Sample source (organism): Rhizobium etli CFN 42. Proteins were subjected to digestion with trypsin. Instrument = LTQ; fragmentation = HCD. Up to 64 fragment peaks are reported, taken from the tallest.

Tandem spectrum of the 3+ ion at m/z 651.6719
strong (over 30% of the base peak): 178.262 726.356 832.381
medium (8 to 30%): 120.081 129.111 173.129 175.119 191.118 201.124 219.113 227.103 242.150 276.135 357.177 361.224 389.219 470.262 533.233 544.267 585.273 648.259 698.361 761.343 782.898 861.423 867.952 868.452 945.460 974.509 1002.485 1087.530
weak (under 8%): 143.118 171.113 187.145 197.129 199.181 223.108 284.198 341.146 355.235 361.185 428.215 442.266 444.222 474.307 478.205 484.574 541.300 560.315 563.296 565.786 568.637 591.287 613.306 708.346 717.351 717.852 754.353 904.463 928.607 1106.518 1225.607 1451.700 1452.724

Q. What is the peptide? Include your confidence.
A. FAGLLPEGGHLYIGHSER
Assignment confidence: 99%

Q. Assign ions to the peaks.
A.
726.356 → y13^2
276.135 → b3
782.898 → y14^2
120.081 → F immonium
861.423 → y7
191.118 → a2
361.224 → a4
219.113 → b2
868.452 → y16^2 iso1
175.119 → y1
242.150 → int(AGL)
867.952 → y16^2
585.273 → y5
389.219 → b4
974.509 → y8
698.361 → y6
227.103 → int(PE)
717.852 → y13-H2O^2 iso1
355.235 → int(AGLL)
613.306 → y11^2
1451.700 → y13
591.287 → int(PEGGHL)
143.118 → int(GL-CO)
284.198 → int(GLL)
717.351 → y13-H2O^2
1225.607 → y11
171.113 → int(GL)
341.146 → int(PEGG)
478.205 → int(PEGGH)
Probable co-eluting peptide: ADIGIALDGDADR, 2+, precursor 651.32. Ions: b4 357.177, y3 361.185, b5 470.262, y5 533.233, b6 541.300, y6 648.259, y7 761.343, y8 832.381, y9 945.460, y10 1002.485